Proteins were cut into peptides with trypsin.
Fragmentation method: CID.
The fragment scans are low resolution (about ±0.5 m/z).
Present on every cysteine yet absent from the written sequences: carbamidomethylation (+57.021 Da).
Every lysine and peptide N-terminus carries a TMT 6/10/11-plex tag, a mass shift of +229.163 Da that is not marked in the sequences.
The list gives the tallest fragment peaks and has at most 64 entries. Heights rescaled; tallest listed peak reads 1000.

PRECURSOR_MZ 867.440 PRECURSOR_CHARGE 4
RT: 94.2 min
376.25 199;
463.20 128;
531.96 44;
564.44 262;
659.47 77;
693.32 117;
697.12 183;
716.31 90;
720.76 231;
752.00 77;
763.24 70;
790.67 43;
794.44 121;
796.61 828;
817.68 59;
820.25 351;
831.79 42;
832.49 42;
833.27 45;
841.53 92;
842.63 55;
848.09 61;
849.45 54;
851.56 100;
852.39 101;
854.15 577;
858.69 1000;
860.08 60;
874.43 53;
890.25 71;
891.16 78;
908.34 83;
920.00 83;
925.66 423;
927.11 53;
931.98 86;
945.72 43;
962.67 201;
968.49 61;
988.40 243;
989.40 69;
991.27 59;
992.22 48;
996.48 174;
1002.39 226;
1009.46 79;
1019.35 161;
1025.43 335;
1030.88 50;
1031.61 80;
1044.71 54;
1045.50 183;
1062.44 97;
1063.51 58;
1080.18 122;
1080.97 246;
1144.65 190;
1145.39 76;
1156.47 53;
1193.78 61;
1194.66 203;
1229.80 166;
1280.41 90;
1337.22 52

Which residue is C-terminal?
Lysine, K.

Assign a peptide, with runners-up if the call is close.
ILGRNDDDSSEAMNDILAQVATNTETSK
Confidence: 0.99

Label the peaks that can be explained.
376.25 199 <y1>;
463.20 128 <y2>;
531.96 44 <unknown>;
564.44 262 <y3>;
659.47 77 <unknown>;
693.32 117 <y4>;
697.12 183 <unknown>;
716.31 90 <b11++>;
720.76 231 <unknown>;
752.00 77 <b12++>;
763.24 70 <unknown>;
790.67 43 <unknown>;
794.44 121 <y5>;
796.61 828 <unknown>;
817.68 59 <unknown>;
820.25 351 <unknown>;
831.79 42 <unknown>;
832.49 42 <unknown>;
833.27 45 <unknown>;
841.53 92 <unknown>;
842.63 55 <unknown>;
848.09 61 <unknown>;
849.45 54 <unknown>;
851.56 100 <y14-H2O++>;
852.39 101 <unknown>;
854.15 577 <unknown>;
858.69 1000 <unknown>;
860.08 60 <unknown>;
874.43 53 <b14++>;
890.25 71 <unknown>;
891.16 78 <unknown>;
908.34 83 <y6>;
920.00 83 <unknown>;
925.66 423 <unknown>;
927.11 53 <unknown>;
931.98 86 <b15++>;
945.72 43 <unknown>;
962.67 201 <unknown>;
968.49 61 <unknown>;
988.40 243 <b16++>;
989.40 69 <unknown>;
991.27 59 <unknown>;
992.22 48 <unknown>;
996.48 174 <b7-NH3>;
1002.39 226 <unknown>;
1009.46 79 <unknown>;
1019.35 161 <unknown>;
1025.43 335 <unknown>;
1030.88 50 <unknown>;
1031.61 80 <unknown>;
1044.71 54 <unknown>;
1045.50 183 <b17++>;
1062.44 97 <y8-H2O>;
1063.51 58 <unknown>;
1080.18 122 <unknown>;
1080.97 246 <b18++>;
1144.65 190 <b19++>;
1145.39 76 <unknown>;
1156.47 53 <unknown>;
1193.78 61 <unknown>;
1194.66 203 <unknown>;
1229.80 166 <b21++>;
1280.41 90 <b22++>;
1337.22 52 <b23++>

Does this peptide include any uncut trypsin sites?
Total missed: 1 (after R4).